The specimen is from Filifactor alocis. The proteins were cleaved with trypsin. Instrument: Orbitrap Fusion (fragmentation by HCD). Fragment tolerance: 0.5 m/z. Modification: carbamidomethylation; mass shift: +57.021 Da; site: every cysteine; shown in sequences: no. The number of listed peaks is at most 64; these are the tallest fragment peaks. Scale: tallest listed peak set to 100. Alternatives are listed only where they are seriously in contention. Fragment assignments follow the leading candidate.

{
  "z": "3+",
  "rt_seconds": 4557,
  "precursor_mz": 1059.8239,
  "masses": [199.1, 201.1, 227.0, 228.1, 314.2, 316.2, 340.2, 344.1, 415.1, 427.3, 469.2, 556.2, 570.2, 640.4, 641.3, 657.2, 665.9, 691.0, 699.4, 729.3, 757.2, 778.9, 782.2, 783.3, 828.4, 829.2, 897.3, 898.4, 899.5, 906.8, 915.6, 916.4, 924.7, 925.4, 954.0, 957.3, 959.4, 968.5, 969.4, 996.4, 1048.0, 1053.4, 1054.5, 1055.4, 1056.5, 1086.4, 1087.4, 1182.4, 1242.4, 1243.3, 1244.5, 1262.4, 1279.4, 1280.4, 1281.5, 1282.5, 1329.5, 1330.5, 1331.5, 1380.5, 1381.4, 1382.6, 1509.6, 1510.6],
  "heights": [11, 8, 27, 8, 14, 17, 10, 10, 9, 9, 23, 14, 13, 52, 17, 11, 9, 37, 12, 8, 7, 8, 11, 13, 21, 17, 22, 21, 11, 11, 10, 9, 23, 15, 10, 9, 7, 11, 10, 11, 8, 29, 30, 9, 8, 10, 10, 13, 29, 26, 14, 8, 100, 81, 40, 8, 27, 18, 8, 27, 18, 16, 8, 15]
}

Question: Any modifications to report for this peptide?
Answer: No, none to report.

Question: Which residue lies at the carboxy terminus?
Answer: R = arginine.

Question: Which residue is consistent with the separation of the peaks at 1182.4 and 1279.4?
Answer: Gap: 97.0 | Match: proline (P) | Residue mass: 97.1

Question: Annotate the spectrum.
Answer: y(6) (782.2), y(7) +D (897.3), y(8) +V (996.4), y(9) +G (1053.4), y(10) +E (1182.4), y(11) +P (1279.4), y(11)++ (640.4), y(12) +T (1380.5), y(12)++ (691.0), y(13) +E (1509.6), y(16)++ +PEI (924.7), y(17)++ +S (968.5), b(2) +AE (201.1), b(4) +DV (415.1), b(7) +EGK (729.3), b(8) +V (828.4), b(9) +E (957.3), b(10) +E (1086.4), b(12) +GV (1242.4), b(13) +S (1329.5), y(11)-NH3 (1262.4), y(17)-H2O++ (959.4), b(12) iso1 (1243.3), y(11) iso1 (1280.4), b(13) iso1 (1330.5), y(12) iso1 (1381.4)

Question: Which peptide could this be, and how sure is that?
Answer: AEDVEGKVEEGVSPEIETPEGVDNSFMQR
ID confidence: 0.99
Could also be: none

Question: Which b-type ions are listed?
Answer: b2, b4, b7, b8, b9, b10, b12 and b13.